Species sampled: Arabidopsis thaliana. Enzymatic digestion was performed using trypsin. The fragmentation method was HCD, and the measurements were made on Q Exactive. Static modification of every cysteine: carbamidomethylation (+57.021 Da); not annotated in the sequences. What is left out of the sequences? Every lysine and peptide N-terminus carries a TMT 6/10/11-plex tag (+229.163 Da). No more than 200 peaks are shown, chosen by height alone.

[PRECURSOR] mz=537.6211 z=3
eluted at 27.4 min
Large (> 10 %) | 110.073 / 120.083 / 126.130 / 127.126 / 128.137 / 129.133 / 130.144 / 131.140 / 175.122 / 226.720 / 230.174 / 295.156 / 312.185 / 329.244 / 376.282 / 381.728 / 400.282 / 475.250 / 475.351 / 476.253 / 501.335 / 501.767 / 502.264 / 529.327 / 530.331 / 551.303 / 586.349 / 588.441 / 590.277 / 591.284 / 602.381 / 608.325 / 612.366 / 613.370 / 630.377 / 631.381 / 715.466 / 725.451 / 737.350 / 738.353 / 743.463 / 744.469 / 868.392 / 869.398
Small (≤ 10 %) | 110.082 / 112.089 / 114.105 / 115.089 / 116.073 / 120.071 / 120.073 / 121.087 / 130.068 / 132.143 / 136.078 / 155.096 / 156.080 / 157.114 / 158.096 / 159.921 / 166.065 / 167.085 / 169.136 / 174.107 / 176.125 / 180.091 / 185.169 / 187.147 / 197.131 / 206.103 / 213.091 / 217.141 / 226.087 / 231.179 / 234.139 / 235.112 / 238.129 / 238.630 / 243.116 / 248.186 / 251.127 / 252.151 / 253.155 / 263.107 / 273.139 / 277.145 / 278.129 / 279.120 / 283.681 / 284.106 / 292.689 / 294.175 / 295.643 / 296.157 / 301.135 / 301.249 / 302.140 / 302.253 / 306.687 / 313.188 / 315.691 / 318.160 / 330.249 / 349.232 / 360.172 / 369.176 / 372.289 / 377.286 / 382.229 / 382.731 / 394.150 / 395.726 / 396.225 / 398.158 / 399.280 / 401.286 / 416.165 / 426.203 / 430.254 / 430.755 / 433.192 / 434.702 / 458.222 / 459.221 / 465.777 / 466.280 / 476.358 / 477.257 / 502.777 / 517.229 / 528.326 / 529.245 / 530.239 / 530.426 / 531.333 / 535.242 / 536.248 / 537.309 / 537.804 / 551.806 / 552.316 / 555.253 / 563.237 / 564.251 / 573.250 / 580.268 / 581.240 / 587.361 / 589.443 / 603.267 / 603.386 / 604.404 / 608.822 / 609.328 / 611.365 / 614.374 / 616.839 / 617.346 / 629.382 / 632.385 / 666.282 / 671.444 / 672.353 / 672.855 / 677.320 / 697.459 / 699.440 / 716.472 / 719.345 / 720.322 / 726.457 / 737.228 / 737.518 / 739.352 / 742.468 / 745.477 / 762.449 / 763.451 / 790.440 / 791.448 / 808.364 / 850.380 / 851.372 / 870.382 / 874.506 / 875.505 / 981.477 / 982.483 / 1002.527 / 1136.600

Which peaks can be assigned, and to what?
mz,ion
175.122,y1 +R
312.185,y2 +H
475.250,y3 +Y
238.129,y3++
590.277,y4 +D
295.643,y4++
737.350,y5 +F
369.176,y5++
868.392,y6 +M
434.702,y6++
981.477,y7 +L
329.244,b1 +V
400.282,b2 +A
529.327,b3 +E
630.377,b4 +T
743.463,b5 +L
874.506,b6 +M
1136.600,b8 +FD
157.114,y1-H2O
158.096,y1-NH3
294.175,y2-H2O
295.156,y2-NH3
458.222,y3-NH3
573.250,y4-NH3
719.345,y5-H2O
720.322,y5-NH3
360.172,y5-H2O++
850.380,y6-H2O
851.372,y6-NH3
612.366,b4-H2O
725.451,b5-H2O
301.249,a1
372.289,a2
501.335,a3
602.381,a4
715.466,a5
235.112,int. FD-CO
251.127,int. MF-CO
263.107,int. FD
273.139,int. YH-CO
279.120,int. MF
301.135,int. YH
302.140,int. AET
394.150,int. MFD
416.165,int. DYH
563.237,int. FDYH
110.073,imm. H
112.089,imm. R-NH3
120.083,imm. F
136.078,imm. Y
230.174,whole tag
126.130,reporter
127.126,reporter
128.137,reporter
129.133,reporter
130.144,reporter
131.140,reporter
121.087,imm. F M+1
132.143,reporter M+1
176.125,y1 M+1
231.179,whole tag M+1
238.630,y3++ M+1
296.157,y2-NH3 M+1
302.253,a1 M+1
313.188,y2 M+1
330.249,b1 M+1
401.286,b2 M+1
459.221,y3-NH3 M+1
476.253,y3 M+1
477.257,y3 M+2
530.331,b3 M+1
531.333,b3 M+2
591.284,y4 M+1
603.386,a4 M+1
613.370,b4-H2O M+1
614.374,b4-H2O M+2
631.381,b4 M+1
632.385,b4 M+2
716.472,a5 M+1
726.457,b5-H2O M+1
738.353,y5 M+1
739.352,y5 M+2
744.469,b5 M+1
745.477,b5 M+2
869.398,y6 M+1
875.505,b6 M+1
982.483,y7 M+1

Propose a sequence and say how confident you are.
VAETLMFDYHR
Reliability: 99%
Lower-ranked matches: none

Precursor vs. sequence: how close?
The calculated m/z is 537.6115, so the error is +17.9 ppm.